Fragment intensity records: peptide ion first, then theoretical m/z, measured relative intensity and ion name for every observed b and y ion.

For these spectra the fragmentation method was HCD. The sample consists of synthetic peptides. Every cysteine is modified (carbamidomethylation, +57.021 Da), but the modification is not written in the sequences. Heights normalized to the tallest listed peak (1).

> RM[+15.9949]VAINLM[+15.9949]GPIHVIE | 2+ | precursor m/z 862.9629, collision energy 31
mz=148.060 int=0.021 "y1"
mz=497.272 int=0.199 "y4"
mz=509.762 int=0.051 "b9++"
mz=587.333 int=0.063 "b5"
mz=683.360 int=1.000 "b12++"
mz=732.894 int=0.582 "b13++"
mz=764.430 int=0.055 "y7"
mz=789.436 int=0.350 "b14++"
mz=814.460 int=0.050 "b7"
mz=911.466 int=0.031 "y8"
mz=961.496 int=0.080 "b8"
mz=1018.517 int=0.073 "b9"
mz=1228.654 int=0.179 "b11"

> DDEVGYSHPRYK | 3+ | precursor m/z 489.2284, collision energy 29
mz=147.113 int=0.453 "y1"
mz=231.061 int=0.329 "b2"
mz=350.698 int=0.059 "y5++"
mz=360.104 int=0.286 "b3"
mz=394.214 int=0.105 "y6++"
mz=475.746 int=0.092 "y7++"
mz=504.257 int=1.000 "y8++"
mz=553.791 int=0.635 "y9++"
mz=563.330 int=0.286 "y4"
mz=618.312 int=0.337 "y10++"
mz=675.826 int=0.080 "y11++"
mz=787.421 int=0.076 "y6"

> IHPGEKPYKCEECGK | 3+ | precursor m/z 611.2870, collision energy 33
mz=147.113 int=0.025 "y1"
mz=204.134 int=0.057 "y2"
mz=251.150 int=0.563 "b2"
mz=364.165 int=0.101 "y3"
mz=493.208 int=0.030 "y4"
mz=585.750 int=0.032 "y9++"
mz=622.250 int=0.031 "y5"
mz=649.797 int=0.056 "y10++"
mz=714.318 int=0.016 "y11++"
mz=742.829 int=0.047 "y12++"
mz=791.355 int=1.000 "y13++"
mz=910.376 int=0.039 "y7"
mz=1073.439 int=0.019 "y8"
mz=1170.492 int=0.270 "y9"
mz=1298.587 int=0.021 "y10"

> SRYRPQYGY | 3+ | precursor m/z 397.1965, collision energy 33
mz=182.081 int=0.952 "y1"
mz=239.103 int=0.178 "y2"
mz=244.140 int=0.078 "b2"
mz=282.156 int=0.158 "b4++"
mz=330.682 int=0.149 "b5++"
mz=394.712 int=1.000 "b6++"
mz=476.243 int=0.233 "b7++"
mz=504.754 int=0.913 "b8++"
mz=563.305 int=0.064 "b4"
mz=660.358 int=0.170 "b5"
mz=788.416 int=0.078 "b6"

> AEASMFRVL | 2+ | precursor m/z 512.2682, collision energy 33
mz=132.102 int=0.018 "y1"
mz=201.087 int=0.648 "b2"
mz=231.170 int=0.018 "y2"
mz=272.124 int=0.073 "b3"
mz=333.194 int=0.019 "y5++"
mz=359.156 int=0.019 "b4"
mz=376.710 int=0.005 "y6++"
mz=387.271 int=0.078 "y3"
mz=397.187 int=0.010 "b7++"
mz=490.197 int=0.003 "b5"
mz=534.340 int=0.346 "y4"
mz=665.380 int=0.280 "y5"
mz=752.412 int=0.588 "y6"
mz=793.366 int=0.027 "b7"
mz=823.449 int=1.000 "y7"
mz=892.435 int=0.008 "b8"
mz=952.492 int=0.035 "y8"

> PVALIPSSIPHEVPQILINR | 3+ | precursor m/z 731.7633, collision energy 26
mz=175.119 int=0.035 "y1"
mz=197.128 int=0.202 "b2"
mz=268.166 int=0.198 "b3"
mz=381.250 int=0.407 "b4"
mz=494.334 int=0.290 "b5"
mz=658.378 int=0.131 "y11++"
mz=670.882 int=0.028 "b13++"
mz=850.478 int=1.000 "y15++"
mz=853.525 int=0.153 "y7"
mz=907.020 int=0.209 "y16++"
mz=963.562 int=0.129 "y17++"
mz=999.081 int=0.289 "y18++"
mz=1081.636 int=0.025 "y9"
mz=1315.748 int=0.103 "y11"

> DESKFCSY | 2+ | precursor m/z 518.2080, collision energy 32
mz=182.081 int=1.000 "y1"
mz=245.077 int=0.760 "b2"
mz=269.113 int=0.480 "y2"
mz=332.109 int=0.077 "b3"
mz=384.155 int=0.018 "b6++"
mz=429.144 int=0.221 "y3"
mz=460.204 int=0.075 "b4"
mz=576.212 int=0.104 "y4"
mz=607.272 int=0.148 "b5"
mz=704.307 int=0.236 "y5"
mz=767.303 int=0.125 "b6"
mz=791.339 int=0.929 "y6"
mz=854.335 int=0.080 "b7"

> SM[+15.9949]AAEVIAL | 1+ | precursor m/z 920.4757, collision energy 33
mz=203.139 int=0.044 "y2"
mz=235.075 int=0.535 "b2"
mz=306.112 int=1.000 "b3"
mz=316.223 int=0.017 "y3"
mz=377.149 int=0.634 "b4"
mz=506.192 int=0.791 "b5"
mz=605.260 int=0.423 "b6"
mz=718.344 int=0.083 "b7"
mz=789.381 int=0.024 "b8"

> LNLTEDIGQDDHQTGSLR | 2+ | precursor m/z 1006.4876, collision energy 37
mz=175.119 int=0.237 "y1"
mz=228.134 int=1.000 "b2"
mz=288.203 int=0.060 "y2"
mz=341.218 int=0.162 "b3"
mz=375.235 int=0.043 "y3"
mz=432.257 int=0.161 "y4"
mz=442.266 int=0.050 "b4"
mz=533.304 int=0.212 "y5"
mz=607.281 int=0.066 "y11++"
mz=661.363 int=0.205 "y6"
mz=663.823 int=0.078 "y12++"
mz=686.336 int=0.063 "b6"
mz=798.422 int=0.899 "y7"
mz=799.420 int=0.305 "b7"
mz=836.382 int=0.057 "y15++"
mz=913.449 int=0.288 "y8"
mz=1028.476 int=0.203 "y9"
mz=1156.534 int=0.093 "y10"
mz=1213.556 int=0.650 "y11"
mz=1214.554 int=0.292 "b11"
mz=1326.640 int=0.219 "y12"
mz=1441.667 int=0.148 "y13"
mz=1570.709 int=0.115 "y14"
mz=1671.757 int=0.088 "y15"

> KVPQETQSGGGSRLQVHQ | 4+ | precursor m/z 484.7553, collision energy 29
mz=147.076 int=0.299 "y1"
mz=227.145 int=0.020 "b4++"
mz=228.171 int=0.300 "b2"
mz=284.135 int=0.285 "y2"
mz=291.666 int=0.040 "b5++"
mz=308.839 int=0.006 "y8+++"
mz=325.223 int=0.030 "b3"
mz=327.846 int=0.013 "y9+++"
mz=342.190 int=0.118 "b6++"
mz=346.853 int=0.020 "y10+++"
mz=375.863 int=0.042 "y11+++"
mz=383.204 int=0.065 "y3"
mz=390.727 int=0.008 "y6++"
mz=406.219 int=0.022 "b7++"
mz=418.550 int=0.008 "y12+++"
mz=434.243 int=0.026 "y7++"
mz=449.735 int=0.030 "b8++"
mz=452.232 int=0.007 "y13+++"
mz=453.282 int=0.139 "b4"
mz=462.754 int=0.074 "y8++"
mz=478.246 int=0.013 "b9++"
mz=491.265 int=0.234 "y9++"
mz=511.262 int=0.061 "y4"
mz=519.776 int=0.570 "y10++"
mz=563.292 int=1.000 "y11++"
mz=570.284 int=0.151 "y16+++"
mz=582.325 int=0.206 "b5"
mz=597.315 int=0.026 "b17+++"
mz=624.346 int=0.013 "y5"
mz=627.321 int=0.145 "y12++"
mz=677.845 int=0.043 "y13++"
mz=683.372 int=0.082 "b6"
mz=742.366 int=0.032 "y14++"
mz=811.431 int=0.042 "b7"
mz=981.522 int=0.011 "y9"
mz=1038.544 int=0.010 "y10"
mz=1125.576 int=0.008 "y11"

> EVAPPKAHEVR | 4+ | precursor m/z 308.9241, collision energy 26
mz=175.119 int=0.035 "y1"
mz=270.648 int=0.027 "y4++"
mz=274.187 int=0.072 "y2"
mz=279.496 int=0.052 "y7+++"
mz=306.167 int=0.030 "y5++"
mz=311.847 int=1.000 "y8+++"
mz=335.526 int=0.092 "y9+++"
mz=370.214 int=0.096 "y6++"
mz=403.230 int=0.079 "y3"
mz=418.741 int=0.958 "y7++"
mz=467.267 int=0.229 "y8++"
mz=502.785 int=0.022 "y9++"
mz=540.289 int=0.055 "y4"
mz=611.326 int=0.202 "y5"
mz=739.421 int=0.049 "y6"
mz=836.474 int=0.025 "y7"